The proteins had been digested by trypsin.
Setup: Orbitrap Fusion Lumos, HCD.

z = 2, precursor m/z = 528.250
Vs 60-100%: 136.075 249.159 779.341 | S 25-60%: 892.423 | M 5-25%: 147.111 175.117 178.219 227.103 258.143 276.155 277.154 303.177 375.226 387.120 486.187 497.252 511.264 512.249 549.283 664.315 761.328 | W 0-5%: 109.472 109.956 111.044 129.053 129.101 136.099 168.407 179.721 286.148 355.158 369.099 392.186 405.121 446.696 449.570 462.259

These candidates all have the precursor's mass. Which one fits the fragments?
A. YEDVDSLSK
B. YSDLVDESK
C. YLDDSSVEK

The answer is C.

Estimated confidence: secure, 99%
Fragment matches: 129.101 (y1-H2O), 136.075 (Y immonium), 147.111 (y1), 249.159 (a2), 258.143 (y2-H2O), 276.155 (y2), 277.154 (b2), 375.226 (y3), 392.186 (b3), 462.259 (y4), 549.283 (y5), 664.315 (y6), 761.328 (y7-H2O), 779.341 (y7), 892.423 (y8)